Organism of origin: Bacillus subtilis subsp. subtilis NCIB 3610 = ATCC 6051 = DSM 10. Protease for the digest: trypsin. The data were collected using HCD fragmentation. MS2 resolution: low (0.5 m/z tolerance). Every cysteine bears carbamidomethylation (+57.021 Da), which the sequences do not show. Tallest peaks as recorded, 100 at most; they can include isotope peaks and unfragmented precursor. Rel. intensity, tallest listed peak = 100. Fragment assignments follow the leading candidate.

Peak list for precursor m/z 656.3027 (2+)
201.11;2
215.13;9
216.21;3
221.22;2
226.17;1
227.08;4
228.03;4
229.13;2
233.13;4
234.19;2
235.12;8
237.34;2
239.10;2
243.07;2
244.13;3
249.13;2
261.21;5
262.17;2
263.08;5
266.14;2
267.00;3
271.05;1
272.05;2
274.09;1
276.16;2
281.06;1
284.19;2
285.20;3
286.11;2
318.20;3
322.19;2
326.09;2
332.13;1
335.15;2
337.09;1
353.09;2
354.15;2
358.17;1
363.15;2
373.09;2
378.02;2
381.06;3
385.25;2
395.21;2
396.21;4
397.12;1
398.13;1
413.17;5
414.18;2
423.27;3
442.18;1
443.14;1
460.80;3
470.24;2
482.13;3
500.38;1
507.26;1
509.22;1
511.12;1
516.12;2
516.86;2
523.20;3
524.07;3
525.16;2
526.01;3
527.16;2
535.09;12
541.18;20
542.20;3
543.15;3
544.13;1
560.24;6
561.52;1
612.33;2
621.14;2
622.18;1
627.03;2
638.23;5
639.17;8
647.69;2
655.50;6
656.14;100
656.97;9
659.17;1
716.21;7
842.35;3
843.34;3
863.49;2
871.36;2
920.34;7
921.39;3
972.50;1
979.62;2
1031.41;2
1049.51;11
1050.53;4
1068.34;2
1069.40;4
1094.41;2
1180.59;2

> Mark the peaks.
322.19 (y2) | 423.27 (y3) | 560.24 (y4) | 716.21 (y6) | 863.49 (y7) | 920.34 (y8) | 460.80 (y8++) | 1049.51 (y9) | 1180.59 (y10) | 263.08 (b2) | 871.36 (b8-H2O) | 972.50 (b9-H2O) | 235.12 (a2) | 921.39 (y8 isotope) | 1050.53 (y9 isotope)

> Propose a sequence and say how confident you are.
MMEGFGVHTFR
Est. probability: 0.99
Alternatives: none

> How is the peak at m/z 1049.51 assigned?
The signal at m/z 1049.51 corresponds to y9, namely the last 9 residues (EGFGVHTFR), charge 1+.

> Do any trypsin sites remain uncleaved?
No, none.

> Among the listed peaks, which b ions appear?
b2.

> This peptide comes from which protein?
Catalase-2 (katE, P42234), residues 218 to 228.